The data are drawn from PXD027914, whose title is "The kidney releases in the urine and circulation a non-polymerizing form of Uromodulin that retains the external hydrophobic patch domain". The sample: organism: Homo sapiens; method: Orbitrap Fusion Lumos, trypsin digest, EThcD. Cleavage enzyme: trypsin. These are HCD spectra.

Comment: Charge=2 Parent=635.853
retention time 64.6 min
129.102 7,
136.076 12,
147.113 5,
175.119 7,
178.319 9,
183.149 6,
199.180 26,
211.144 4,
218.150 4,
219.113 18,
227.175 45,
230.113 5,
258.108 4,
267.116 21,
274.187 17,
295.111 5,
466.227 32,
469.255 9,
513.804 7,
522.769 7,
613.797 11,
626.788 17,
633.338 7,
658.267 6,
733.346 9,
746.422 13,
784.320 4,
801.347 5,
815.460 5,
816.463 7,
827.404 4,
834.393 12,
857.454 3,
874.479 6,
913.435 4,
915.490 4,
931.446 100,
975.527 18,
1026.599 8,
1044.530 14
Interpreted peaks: 175.119 [y(1)]; 274.187 [y(2)]; 733.346 [y(6)]; 834.393 [y(7)]; 931.446 [y(8)]; 466.227 [y(8)++]; 1044.530 [y(9)]; 522.769 [y(9)++]; 227.175 [b(2)]; 913.435 [y(8)-H2O]; 199.180 [a(2)]; 183.149 [IP-CO internal]; 211.144 [IP internal]; 230.113 [TQ internal]; 658.267 [PTTQDD internal]
Candidate peptides:
#1 LIIPTTQDDVR, confident
PTMs: none; Elemental formula: C55H95N15O19; Calculated mass: 1269.6929 Da; Intensity explained: 58%; Cleavages seen: 6 of 10; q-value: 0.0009; Measured neutral mass: 1269.691 Da; Order not shown by the fragments: T6-D9
Probably co-isolated: YMTQLNGMIAK (2+, m/z 635.32): 147.113 [y(1)]; 218.150 [y(2)]; 295.111 [b(2)]; 633.338 [y(6)]; 746.422 [y(7)]; 874.479 [y(8)]; 975.527 [y(9)]